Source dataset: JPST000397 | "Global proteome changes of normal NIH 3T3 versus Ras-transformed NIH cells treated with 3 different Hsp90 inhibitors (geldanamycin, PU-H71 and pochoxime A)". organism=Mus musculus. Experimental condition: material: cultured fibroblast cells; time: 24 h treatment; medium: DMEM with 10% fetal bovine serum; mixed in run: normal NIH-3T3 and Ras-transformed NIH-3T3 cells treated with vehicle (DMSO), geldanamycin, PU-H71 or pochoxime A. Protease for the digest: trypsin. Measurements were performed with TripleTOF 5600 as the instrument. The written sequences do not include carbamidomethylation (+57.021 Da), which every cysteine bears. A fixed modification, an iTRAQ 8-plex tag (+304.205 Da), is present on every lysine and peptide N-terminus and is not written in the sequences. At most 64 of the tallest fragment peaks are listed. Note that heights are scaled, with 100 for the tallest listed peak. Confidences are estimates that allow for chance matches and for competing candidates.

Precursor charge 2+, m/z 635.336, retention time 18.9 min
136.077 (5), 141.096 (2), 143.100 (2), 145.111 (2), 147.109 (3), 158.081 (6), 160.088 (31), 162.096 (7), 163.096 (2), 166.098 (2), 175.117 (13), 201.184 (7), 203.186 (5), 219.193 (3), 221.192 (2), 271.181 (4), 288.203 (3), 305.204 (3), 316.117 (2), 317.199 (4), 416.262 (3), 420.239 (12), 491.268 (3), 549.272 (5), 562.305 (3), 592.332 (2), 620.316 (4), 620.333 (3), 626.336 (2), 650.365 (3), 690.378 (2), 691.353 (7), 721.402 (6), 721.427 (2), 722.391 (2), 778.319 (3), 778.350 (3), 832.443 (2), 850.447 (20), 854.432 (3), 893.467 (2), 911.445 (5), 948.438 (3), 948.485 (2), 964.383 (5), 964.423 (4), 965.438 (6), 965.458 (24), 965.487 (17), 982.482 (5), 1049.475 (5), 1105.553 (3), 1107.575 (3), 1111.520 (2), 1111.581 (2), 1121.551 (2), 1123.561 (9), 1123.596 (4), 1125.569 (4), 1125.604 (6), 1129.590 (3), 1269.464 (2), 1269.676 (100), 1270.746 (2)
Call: DEAAYGALR [0.99]
Modified residues: only the fixed ones
Formula: C48[13C]7H88N15[15N]O18
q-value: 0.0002
From protein: Proteasome activator complex subunit 2 (Psme2, P97372)
Organism: Mus musculus
Measured neutral mass: 1268.657 Da
Fragment ions:
| m/z | ion |
|---|---|
| 1269.676 | precursor |
| 850.447 | y8 |
| 175.117 | y1 |
| 420.239 | b1 |
| 691.353 | b4 |
| 721.402 | y7 |
| 549.272 | b2 |
| 911.445 | b6 |
| 982.482 | b7 |
| 136.077 | immonium Y |
| 271.181 | y2-NH3 |
| 620.316 | b3 |
| 650.365 | y6 |
| 288.203 | y2 |
| 854.432 | b5 |
| 562.305 | y5-NH3 |
| 416.262 | y4 |
| 626.336 | precursor-H2O^2+ |
| 832.443 | y8-H2O |
| 592.332 | a3 |